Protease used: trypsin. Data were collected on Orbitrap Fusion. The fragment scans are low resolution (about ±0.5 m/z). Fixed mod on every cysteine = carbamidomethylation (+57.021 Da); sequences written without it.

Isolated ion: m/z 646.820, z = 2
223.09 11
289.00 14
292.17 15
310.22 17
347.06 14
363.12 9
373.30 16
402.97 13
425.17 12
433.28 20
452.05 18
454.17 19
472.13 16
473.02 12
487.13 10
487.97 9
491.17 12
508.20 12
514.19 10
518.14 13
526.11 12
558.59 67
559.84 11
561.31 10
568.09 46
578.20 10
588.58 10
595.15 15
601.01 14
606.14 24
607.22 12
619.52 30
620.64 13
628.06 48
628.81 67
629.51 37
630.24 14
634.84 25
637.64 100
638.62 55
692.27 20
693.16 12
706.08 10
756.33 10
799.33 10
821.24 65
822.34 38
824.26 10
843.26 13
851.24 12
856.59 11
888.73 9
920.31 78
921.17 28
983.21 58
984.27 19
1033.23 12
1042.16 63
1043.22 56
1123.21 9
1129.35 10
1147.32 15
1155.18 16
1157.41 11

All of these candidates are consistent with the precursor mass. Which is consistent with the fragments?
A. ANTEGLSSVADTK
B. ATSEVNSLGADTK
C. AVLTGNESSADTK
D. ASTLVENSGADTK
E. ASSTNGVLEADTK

D: ASTLVENSGADTK.

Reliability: 0.99
What each peak is: 363.12 y3, 491.17 y5, 578.20 y6, 692.27 y7, 821.24 y8, 920.31 y9, 1033.23 y10, 568.09 y11(2+), 373.30 b4, 472.13 b5, 454.17 b5-H2O, 1129.35 b12-NH3, 637.64 parent-H2O(2+), 822.34 y8 isotope, 921.17 y9 isotope